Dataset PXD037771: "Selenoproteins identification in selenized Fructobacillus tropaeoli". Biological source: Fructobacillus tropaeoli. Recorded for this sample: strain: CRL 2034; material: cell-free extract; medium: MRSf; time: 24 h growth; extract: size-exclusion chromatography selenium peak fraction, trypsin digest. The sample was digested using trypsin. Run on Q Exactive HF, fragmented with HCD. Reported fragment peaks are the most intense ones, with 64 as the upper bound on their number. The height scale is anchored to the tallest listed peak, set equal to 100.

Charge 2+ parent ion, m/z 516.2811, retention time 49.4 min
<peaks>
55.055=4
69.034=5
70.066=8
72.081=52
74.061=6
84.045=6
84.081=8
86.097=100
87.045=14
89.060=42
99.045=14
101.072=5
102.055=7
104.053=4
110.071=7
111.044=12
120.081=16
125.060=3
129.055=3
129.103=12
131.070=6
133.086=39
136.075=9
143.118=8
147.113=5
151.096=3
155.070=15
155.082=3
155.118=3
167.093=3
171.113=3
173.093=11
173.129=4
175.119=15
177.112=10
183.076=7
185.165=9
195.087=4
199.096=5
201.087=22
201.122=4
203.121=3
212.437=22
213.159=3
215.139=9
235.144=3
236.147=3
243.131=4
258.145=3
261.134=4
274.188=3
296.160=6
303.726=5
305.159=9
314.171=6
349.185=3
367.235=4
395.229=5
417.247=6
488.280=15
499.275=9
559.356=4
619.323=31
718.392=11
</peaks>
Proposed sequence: EALVMALER, 0.99
Chemical formula: C44H78N12O14S
Calculated monoisotopic mass: 1030.5481 Da
Precursor mass error: -0.5 ppm
Bonds covered: 6 of 8
Protein match: Adenine-specific DNA methylase (FTRO_0031540, A0A3F3H2Q6)
Residues: 13-21
Residues whose order the peaks leave open: E1-A2, L7-E8
Fragment annotation:
86.097,immonium L/I
72.081,immonium V
619.323,y5
201.087,b2
488.280,y4
175.119,y1
173.093,a2
718.392,y6
185.165,internal LV-CO
102.055,a1
183.076,b2-H2O
296.160,b3-H2O
417.247,y3
314.171,b3
84.045,immonium E-H2O
395.229,b4-H2O
104.053,immonium M
213.159,internal LV